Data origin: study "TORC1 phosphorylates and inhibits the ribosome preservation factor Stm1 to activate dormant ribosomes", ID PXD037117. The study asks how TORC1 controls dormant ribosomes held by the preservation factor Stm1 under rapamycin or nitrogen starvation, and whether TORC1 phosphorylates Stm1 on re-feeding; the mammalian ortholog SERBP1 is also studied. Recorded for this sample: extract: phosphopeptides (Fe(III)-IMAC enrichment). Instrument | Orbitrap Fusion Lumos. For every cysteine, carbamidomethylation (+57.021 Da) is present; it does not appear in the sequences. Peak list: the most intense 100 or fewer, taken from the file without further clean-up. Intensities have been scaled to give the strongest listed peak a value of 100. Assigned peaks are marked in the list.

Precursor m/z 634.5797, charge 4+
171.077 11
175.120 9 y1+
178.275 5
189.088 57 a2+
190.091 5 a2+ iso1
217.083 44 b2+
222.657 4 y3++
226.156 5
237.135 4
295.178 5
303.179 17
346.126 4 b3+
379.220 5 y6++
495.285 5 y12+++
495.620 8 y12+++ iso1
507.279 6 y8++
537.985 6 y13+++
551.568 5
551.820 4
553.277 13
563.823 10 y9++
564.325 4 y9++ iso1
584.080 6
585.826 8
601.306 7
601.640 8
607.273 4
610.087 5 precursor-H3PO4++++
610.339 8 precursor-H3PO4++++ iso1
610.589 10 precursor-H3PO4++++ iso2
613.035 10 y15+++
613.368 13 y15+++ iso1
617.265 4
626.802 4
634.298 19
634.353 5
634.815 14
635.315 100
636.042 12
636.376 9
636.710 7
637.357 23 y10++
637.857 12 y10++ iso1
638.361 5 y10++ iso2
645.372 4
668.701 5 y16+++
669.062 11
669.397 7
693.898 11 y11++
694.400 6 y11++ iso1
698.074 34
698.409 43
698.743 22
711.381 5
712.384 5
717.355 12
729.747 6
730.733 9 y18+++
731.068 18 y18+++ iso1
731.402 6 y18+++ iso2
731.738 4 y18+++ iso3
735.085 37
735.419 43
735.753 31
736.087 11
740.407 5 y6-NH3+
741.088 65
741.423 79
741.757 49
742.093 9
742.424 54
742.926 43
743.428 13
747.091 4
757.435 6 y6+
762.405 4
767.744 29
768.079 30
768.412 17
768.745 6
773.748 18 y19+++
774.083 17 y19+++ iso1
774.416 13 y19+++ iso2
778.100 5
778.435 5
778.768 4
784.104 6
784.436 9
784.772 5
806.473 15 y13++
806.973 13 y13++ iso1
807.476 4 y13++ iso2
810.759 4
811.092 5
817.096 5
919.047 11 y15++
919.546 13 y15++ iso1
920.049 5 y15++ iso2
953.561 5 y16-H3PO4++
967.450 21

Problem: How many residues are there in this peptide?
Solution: Peptide length = 21 residues.

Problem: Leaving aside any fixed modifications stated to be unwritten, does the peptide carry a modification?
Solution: Yes, record phosphorylation on S6.

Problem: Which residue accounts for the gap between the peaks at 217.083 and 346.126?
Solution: The distance between the peaks is 129.043, which fits the residue mass of glutamate (E), 129.043.

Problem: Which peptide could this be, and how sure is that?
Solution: SEESVS(ph)PKKPLFLQQPSELRR
Reliability: 98%
Lower-ranked matches: none

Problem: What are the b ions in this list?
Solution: b2 and b3.

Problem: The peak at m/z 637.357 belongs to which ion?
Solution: mz=637.357; ion=y10++; description=the last 10 residues (FLQQPSELRR), charge 2+

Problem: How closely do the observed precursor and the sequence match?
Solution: A theoretical m/z of 634.5796 puts the error at +0.1 ppm.